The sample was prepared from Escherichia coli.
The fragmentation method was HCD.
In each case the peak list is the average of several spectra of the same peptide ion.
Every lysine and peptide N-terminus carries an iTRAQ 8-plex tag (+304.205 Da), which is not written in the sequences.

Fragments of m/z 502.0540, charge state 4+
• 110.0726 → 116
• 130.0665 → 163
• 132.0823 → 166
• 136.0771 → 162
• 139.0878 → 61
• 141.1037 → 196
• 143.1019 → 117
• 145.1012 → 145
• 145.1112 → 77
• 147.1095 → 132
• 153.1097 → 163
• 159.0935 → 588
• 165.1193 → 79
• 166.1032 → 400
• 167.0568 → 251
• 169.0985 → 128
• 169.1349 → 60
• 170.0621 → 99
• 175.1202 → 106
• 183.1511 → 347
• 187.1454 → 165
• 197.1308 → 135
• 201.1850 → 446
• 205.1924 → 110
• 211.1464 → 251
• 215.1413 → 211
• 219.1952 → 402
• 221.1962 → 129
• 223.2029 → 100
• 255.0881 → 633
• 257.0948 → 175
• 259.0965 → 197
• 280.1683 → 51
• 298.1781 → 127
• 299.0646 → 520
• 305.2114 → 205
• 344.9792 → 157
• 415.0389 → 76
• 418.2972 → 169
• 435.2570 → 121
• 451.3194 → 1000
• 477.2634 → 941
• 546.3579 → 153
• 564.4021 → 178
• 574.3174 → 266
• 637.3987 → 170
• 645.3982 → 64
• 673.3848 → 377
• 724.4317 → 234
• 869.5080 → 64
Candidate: GDPVITIAPLSWK (prob. 99%)
Modified residues: only the fixed ones
Elemental formula: C80[13C]14H153N21[15N]2O24
Monoisotopic mass: 2004.1869 Da
Share of listed intensity explained: 36%
Bond coverage: 6 of 12
Protein match: Protein YdgA (ydgA, P77804)
Taxon: Escherichia coli
Order not shown by the fragments: G1-D2, I5-L10
Fragment annotation:
- y1, 451.3194
- y2, 637.3987
- y3, 724.4317
- b2, 477.2634
- b3, 574.3174
- b4, 673.3848
- b6-H2O, 869.5080
- a4, 645.3982
- internal-PLS-H2O, 280.1683
- internal-PLS, 298.1781
- imm. W, 159.0935
- tag ion, 305.2114